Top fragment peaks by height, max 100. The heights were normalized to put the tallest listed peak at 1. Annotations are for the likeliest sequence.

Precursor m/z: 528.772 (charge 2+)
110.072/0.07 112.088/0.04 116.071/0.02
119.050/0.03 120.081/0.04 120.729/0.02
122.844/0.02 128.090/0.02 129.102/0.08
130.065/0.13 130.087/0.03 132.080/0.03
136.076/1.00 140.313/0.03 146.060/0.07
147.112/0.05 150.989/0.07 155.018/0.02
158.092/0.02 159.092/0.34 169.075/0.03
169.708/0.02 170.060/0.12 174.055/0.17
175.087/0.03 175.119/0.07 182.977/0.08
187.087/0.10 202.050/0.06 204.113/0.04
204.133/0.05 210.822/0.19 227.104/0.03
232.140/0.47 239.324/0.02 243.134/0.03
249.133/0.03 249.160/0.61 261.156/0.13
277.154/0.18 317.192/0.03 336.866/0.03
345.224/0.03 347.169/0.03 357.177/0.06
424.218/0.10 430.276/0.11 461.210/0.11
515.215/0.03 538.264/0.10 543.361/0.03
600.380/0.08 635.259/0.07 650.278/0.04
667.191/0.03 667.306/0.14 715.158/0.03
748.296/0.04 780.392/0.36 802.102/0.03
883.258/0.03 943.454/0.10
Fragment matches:
129.10,y1-H2O+
130.09,y1-NH3+
136.08,imm. Y
147.11,y1+
204.13,y2+
243.13,int IE
249.16,a2+
261.16,y3+
277.15,b2+
357.18,int IEN
424.22,y4+
538.26,y5+
650.28,y6-NH3+
667.31,y6+
780.39,y7+
943.45,y8+
Possible peptides:
- LYIENYGGK (almost certain)
Modified residues: none | Formula: C49H73N11O15 | Calculated monoisotopic mass: 1055.5288 Da | Share of listed intensity explained: 49% | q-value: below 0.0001 | Organism: Bacillus subtilis | Precursor neutral mass: 1055.529 Da

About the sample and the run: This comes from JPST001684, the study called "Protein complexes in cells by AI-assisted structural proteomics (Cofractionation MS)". Species sampled: Bacillus subtilis subsp. subtilis str. 168. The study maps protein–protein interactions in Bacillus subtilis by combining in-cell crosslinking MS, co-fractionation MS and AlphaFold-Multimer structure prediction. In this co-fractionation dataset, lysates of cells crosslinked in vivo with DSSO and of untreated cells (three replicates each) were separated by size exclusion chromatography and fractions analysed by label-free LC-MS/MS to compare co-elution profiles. Recorded for this sample: strain: 168. Digestion enzyme: trypsin. These spectra were measured on Q Exactive.